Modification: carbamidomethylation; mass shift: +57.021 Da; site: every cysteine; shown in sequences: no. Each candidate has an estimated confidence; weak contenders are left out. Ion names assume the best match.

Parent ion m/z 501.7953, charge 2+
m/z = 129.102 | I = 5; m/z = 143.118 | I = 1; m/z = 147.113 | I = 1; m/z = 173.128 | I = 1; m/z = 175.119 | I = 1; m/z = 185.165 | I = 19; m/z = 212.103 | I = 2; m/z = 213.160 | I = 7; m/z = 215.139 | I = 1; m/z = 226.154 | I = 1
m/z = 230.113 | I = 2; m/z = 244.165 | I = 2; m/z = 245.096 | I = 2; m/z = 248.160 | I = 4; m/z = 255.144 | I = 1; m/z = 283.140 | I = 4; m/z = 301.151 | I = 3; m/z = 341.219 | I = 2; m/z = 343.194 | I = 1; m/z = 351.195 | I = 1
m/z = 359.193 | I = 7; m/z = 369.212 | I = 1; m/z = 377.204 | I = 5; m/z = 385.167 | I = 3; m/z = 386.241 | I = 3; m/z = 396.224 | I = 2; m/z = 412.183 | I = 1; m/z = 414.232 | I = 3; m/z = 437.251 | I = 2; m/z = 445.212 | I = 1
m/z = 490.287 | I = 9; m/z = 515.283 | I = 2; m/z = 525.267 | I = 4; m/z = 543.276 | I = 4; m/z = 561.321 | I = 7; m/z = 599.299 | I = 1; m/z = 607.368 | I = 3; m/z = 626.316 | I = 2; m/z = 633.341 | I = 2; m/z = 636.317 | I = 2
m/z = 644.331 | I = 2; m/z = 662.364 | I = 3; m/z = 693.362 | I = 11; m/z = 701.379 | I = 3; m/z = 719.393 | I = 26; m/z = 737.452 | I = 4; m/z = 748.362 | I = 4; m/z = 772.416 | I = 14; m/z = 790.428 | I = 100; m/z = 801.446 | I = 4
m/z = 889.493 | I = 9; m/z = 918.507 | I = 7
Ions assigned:
  147.113 y1+ +K
  248.160 y2+ +T
  377.204 y3+ +E
  490.287 y4+ +L
  561.321 y5+ +A
  662.364 y6+ +T
  719.393 y7+ +G
  790.428 y8+ +A
  889.493 y9+ +V
  213.160 b2+ +LV
  341.219 b4+ +AG
  129.102 y1-H2O+
  359.193 y3-H2O+
  701.379 y7-H2O+
  351.195 y7-H2O++
  772.416 y8-H2O+
  185.165 a2+
  212.103 internal AGT-H2O
  230.113 internal AGT
  301.151 internal AGTA
  343.194 internal GTAL
Ranked matches:
1. LVAGTALETK 99%
Monoisotopic mass: 1001.5757 Da
Share of listed intensity explained: 74%
Backbone bonds with an ion: 9 of 9
Observed mass: 1001.576 Da

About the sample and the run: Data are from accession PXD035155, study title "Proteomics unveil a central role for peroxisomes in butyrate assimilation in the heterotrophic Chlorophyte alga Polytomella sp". Species of origin: Polytomella sp. SAG 198.80. Sample conditions: strain: SAG 198.80; material: cells; medium: HAP medium with acetate (1 gC/L); time: exponential growth phase. Digested with trypsin. Spectra were acquired on Q Exactive HF.